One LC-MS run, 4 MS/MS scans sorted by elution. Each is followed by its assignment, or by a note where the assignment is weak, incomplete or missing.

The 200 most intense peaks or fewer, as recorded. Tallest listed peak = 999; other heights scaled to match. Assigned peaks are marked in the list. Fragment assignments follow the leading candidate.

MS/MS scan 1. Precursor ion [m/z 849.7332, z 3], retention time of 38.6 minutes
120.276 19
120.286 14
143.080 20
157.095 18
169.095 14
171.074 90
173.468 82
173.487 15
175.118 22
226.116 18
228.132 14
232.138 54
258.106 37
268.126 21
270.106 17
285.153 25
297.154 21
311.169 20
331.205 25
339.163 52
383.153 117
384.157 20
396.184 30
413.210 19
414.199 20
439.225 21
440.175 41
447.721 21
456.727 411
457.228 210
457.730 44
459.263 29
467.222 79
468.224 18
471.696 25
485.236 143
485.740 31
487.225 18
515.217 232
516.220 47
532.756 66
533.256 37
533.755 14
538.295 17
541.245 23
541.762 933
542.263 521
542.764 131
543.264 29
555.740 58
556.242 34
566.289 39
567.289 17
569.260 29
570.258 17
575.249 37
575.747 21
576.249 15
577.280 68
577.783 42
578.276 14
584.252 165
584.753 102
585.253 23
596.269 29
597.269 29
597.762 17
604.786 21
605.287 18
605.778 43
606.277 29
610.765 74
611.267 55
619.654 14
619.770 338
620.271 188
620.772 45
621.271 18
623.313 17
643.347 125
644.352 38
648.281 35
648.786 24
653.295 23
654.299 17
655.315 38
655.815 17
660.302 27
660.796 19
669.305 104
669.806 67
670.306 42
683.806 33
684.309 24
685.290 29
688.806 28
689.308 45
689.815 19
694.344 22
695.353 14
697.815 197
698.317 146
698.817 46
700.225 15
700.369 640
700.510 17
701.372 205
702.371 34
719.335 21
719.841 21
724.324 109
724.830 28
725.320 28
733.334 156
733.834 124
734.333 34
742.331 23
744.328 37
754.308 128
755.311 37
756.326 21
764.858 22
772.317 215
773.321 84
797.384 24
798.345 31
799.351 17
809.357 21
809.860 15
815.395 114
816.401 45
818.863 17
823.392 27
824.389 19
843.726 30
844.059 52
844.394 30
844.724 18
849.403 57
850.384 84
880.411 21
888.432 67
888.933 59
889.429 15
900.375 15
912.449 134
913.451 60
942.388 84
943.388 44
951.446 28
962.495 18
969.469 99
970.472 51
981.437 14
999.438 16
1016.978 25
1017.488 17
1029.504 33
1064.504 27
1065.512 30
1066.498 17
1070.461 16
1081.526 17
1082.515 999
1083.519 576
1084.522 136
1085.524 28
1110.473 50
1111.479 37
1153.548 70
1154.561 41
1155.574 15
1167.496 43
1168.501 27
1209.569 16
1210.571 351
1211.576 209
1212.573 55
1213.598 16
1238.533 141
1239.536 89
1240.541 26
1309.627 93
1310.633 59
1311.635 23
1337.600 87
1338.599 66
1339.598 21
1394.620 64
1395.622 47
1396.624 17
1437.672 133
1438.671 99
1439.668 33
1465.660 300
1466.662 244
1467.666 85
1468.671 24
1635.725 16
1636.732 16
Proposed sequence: no reliable match
Neutral mass: 2546.178 Da

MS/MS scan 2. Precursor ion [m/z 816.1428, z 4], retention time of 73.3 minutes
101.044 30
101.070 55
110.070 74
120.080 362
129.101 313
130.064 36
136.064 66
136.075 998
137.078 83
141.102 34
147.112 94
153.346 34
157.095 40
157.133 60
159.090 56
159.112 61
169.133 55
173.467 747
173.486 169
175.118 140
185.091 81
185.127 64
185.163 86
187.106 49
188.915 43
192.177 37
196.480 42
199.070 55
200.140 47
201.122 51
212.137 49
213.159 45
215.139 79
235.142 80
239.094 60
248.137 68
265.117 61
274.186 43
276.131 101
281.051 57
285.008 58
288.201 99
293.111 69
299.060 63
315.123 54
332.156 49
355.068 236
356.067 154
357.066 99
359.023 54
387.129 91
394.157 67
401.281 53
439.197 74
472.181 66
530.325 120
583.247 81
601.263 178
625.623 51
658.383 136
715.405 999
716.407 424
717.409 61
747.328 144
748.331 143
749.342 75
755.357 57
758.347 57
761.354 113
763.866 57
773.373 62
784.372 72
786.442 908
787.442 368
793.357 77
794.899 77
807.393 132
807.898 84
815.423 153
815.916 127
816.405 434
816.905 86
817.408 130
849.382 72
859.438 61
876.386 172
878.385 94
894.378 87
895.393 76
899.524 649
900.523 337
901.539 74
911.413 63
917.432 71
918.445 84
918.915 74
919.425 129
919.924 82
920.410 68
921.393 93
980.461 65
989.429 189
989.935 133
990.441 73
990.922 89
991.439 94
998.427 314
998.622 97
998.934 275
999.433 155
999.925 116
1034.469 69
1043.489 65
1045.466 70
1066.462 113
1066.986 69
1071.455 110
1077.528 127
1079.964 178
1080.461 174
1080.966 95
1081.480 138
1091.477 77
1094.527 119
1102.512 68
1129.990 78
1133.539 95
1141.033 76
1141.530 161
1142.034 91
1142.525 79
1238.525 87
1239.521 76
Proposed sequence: unknown
Neutral mass: 3260.542 Da

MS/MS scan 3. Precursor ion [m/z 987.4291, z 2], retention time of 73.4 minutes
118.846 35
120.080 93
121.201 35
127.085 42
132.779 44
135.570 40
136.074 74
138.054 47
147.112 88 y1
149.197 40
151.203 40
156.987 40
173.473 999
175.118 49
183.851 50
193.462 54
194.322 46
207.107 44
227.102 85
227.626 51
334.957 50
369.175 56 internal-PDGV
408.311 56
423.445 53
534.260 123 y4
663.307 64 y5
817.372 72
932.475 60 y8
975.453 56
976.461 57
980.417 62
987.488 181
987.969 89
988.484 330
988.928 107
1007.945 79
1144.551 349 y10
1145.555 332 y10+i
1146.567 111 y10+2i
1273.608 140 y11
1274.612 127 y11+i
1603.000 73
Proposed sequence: DNGPEGMEPDGVIESNWK - fairly confident
Modified residues: none
Precursor error: -1.8 ppm
Neutral mass: 1972.844 Da
Stretches of unproven order: D1-M7, P9-D10, G11-I13, S15-W17

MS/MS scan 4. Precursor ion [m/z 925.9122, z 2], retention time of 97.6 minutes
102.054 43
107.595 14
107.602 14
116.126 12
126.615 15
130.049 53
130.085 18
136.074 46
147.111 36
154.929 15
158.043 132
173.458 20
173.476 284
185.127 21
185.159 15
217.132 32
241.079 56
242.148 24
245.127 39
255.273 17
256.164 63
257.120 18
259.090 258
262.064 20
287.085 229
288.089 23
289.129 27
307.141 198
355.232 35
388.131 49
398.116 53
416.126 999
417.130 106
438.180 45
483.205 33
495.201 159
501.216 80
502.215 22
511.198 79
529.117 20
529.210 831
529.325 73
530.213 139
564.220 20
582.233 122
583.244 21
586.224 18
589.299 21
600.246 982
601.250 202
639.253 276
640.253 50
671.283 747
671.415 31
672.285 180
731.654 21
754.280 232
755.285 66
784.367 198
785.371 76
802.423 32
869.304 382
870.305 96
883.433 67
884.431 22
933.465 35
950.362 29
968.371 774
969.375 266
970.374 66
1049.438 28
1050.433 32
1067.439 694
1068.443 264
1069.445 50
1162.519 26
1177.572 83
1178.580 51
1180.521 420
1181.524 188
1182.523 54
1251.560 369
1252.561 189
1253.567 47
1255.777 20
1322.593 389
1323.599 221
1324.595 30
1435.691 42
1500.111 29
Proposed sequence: no confident match
Neutral mass: 1849.810 Da

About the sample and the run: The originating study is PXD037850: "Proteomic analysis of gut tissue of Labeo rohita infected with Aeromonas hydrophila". Origin (species): Labeo rohita. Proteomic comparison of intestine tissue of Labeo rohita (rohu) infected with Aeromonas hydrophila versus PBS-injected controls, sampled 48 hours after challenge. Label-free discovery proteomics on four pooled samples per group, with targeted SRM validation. Experimental condition: material: intestine tissue; treatment: vehicle (PBS injection); time: 48 hours post infection. Proteolysis was carried out with trypsin. Instrument = Orbitrap Fusion; fragmentation = HCD.